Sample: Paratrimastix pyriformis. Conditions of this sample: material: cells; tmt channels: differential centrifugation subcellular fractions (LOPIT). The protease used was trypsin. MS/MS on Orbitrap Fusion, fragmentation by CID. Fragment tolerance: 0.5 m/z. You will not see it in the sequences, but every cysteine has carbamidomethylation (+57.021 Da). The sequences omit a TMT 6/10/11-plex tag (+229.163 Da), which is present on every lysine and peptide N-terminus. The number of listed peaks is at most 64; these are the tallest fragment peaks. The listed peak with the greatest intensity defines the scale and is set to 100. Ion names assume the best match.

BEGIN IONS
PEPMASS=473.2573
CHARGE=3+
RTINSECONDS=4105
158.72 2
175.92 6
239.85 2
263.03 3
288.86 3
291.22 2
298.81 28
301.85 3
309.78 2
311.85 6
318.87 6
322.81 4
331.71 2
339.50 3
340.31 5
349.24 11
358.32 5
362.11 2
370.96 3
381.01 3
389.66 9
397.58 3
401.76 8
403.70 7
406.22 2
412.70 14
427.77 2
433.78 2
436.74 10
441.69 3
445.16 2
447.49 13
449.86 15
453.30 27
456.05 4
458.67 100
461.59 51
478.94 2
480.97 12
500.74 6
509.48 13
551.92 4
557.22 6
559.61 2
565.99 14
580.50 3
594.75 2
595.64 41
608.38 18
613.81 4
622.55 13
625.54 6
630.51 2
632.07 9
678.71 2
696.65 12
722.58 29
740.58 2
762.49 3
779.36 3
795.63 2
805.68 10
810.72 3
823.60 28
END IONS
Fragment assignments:
458.67: y4
595.64: y5
696.65: y6
810.72: y7
461.59: b2
608.38: b3
722.58: b4
823.60: b5
412.70: b5++
480.97: b6++
509.48: b7++
565.99: b8++
622.55: b9++
805.68: b5-H2O
580.50: a3
First choice: ACFNTHGLIR
Probability: 0.99
Other contenders: none
Molecular formula: C59[13C]4H101N18[15N]O16S | Error: +0.1 ppm | Explained intensity: 58% | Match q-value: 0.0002 | Protein: Importin subunit alpha-2 (PAPYR_2964, A0ABQ8UQL1)